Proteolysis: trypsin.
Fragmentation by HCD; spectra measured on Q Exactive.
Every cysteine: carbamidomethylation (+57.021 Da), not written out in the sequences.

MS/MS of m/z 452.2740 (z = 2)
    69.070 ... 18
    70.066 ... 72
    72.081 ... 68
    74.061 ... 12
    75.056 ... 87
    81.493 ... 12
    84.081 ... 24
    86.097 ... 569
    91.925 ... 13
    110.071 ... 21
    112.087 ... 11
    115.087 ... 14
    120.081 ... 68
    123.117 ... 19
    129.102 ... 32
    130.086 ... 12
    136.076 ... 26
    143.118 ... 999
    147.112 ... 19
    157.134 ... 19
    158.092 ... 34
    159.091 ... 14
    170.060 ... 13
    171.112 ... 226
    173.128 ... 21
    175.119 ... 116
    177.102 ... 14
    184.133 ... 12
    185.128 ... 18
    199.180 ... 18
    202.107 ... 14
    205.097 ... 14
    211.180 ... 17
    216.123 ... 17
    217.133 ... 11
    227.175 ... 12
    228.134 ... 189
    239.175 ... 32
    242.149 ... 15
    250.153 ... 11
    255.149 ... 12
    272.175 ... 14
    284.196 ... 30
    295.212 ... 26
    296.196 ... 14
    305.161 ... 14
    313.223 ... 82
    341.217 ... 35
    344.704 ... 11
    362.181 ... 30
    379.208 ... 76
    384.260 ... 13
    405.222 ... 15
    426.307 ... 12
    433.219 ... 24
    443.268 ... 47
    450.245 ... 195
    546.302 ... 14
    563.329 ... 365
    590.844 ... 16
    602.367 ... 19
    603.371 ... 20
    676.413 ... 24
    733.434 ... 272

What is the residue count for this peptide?
The peptide has 9 residues.

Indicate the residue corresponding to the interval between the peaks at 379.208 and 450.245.
Taking the difference yields 71.037, in agreement with alanine (A), residue mass 71.037.

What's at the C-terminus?
It is arginine (R).

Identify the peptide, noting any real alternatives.
GIGILAGFR, confident, 99%

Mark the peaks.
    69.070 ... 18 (unknown)
    70.066 ... 72 (unknown)
    72.081 ... 68 (unknown)
    74.061 ... 12 (unknown)
    75.056 ... 87 (unknown)
    81.493 ... 12 (unknown)
    84.081 ... 24 (unknown)
    86.097 ... 569 (immonium L/I)
    91.925 ... 13 (unknown)
    110.071 ... 21 (unknown)
    112.087 ... 11 (immonium R-NH3)
    115.087 ... 14 (unknown)
    120.081 ... 68 (immonium F)
    123.117 ... 19 (unknown)
    129.102 ... 32 (unknown)
    130.086 ... 12 (unknown)
    136.076 ... 26 (unknown)
    143.118 ... 999 (a(2))
    147.112 ... 19 (unknown)
    157.134 ... 19 (int LA-CO)
    158.092 ... 34 (y(1)-NH3)
    159.091 ... 14 (unknown)
    170.060 ... 13 (unknown)
    171.112 ... 226 (b(2))
    173.128 ... 21 (unknown)
    175.119 ... 116 (y(1))
    177.102 ... 14 (int GF-CO)
    184.133 ... 12 (unknown)
    185.128 ... 18 (int LA)
    199.180 ... 18 (int IL-CO)
    202.107 ... 14 (unknown)
    205.097 ... 14 (int GF)
    211.180 ... 17 (unknown)
    216.123 ... 17 (unknown)
    217.133 ... 11 (unknown)
    227.175 ... 12 (int IL)
    228.134 ... 189 (b(3))
    239.175 ... 32 (unknown)
    242.149 ... 15 (int LAG)
    250.153 ... 11 (unknown)
    255.149 ... 12 (unknown)
    272.175 ... 14 (unknown)
    284.196 ... 30 (int IGI)
    295.212 ... 26 (unknown)
    296.196 ... 14 (unknown)
    305.161 ... 14 (y(2)-NH3)
    313.223 ... 82 (a(4))
    341.217 ... 35 (b(4))
    344.704 ... 11 (unknown)
    362.181 ... 30 (y(3)-NH3)
    379.208 ... 76 (y(3))
    384.260 ... 13 (unknown)
    405.222 ... 15 (unknown)
    426.307 ... 12 (unknown)
    433.219 ... 24 (y(4)-NH3)
    443.268 ... 47 (prec-H2O^2)
    450.245 ... 195 (y(4))
    546.302 ... 14 (y(5)-NH3)
    563.329 ... 365 (y(5))
    590.844 ... 16 (unknown)
    602.367 ... 19 (unknown)
    603.371 ... 20 (unknown)
    676.413 ... 24 (y(6))
    733.434 ... 272 (y(7))

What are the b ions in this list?
b2, b3 and b4.

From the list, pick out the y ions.
y1, y3, y4, y5, y6 and y7.

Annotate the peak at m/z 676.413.
The peak at m/z 676.413 is the ion y(6), which here means the last 6 residues (ILAGFR), charge 1+.

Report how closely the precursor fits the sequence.
Calc. m/z 452.2742, error -0.4 ppm.